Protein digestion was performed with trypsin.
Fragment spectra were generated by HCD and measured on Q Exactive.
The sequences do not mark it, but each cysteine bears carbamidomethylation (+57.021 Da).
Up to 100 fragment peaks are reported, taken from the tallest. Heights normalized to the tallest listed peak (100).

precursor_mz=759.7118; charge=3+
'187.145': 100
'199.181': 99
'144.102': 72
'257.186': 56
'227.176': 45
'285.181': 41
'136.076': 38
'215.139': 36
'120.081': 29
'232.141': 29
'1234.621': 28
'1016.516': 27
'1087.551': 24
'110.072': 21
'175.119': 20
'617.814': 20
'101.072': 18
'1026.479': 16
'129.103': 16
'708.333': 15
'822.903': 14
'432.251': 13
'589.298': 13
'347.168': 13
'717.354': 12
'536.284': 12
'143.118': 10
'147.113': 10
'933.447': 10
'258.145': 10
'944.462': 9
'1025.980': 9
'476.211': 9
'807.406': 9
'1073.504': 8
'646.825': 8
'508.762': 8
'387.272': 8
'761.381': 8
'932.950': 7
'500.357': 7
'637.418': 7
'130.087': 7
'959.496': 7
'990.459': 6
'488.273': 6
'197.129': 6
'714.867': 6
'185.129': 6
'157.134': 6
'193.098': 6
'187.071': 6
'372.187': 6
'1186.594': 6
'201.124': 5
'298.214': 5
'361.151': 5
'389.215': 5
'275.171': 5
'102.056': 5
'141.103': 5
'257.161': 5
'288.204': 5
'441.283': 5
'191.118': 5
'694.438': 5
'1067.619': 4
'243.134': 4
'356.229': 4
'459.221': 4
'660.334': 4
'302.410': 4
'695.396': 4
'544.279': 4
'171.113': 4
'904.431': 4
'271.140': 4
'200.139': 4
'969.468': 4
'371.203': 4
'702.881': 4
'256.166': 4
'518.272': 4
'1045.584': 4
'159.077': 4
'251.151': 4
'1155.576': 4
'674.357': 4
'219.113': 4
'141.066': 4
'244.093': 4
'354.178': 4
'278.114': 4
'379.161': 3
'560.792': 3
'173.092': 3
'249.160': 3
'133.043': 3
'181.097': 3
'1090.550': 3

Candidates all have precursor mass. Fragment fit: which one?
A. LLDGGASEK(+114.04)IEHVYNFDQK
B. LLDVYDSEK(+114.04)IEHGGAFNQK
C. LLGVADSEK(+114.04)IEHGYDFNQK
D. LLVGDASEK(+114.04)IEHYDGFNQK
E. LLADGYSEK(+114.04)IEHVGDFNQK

Which one? E, LLADGYSEK(+114.04)IEHVGDFNQK.

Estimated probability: 0.99
Ions assigned: 101.072 = imm(Q); 102.056 = imm(E); 110.072 = imm(H); 120.081 = imm(F); 129.103 = y1-H2O; 130.087 = y1-NH3; 136.076 = imm(Y); 147.113 = y1; 199.181 = a2; 227.176 = b2; 244.093 = internal ADG; 257.161 = y2-H2O; 258.145 = y2-NH3; 275.171 = y2; 298.214 = b3; 371.203 = y3-H2O; 372.187 = y3-NH3; 389.215 = y3; 459.221 = internal SEK(+114.04); 518.272 = y4-H2O; 536.284 = y4; 708.333 = y6; 714.867 = y11++; 807.406 = y7; 822.903 = y13++; 904.431 = y14++; 932.950 = y15++; 933.447 = y15++ M+1; 944.462 = y8; 990.459 = y16++; 1025.980 = y17++; 1026.479 = y17++ M+1; 1073.504 = y9; 1186.594 = y10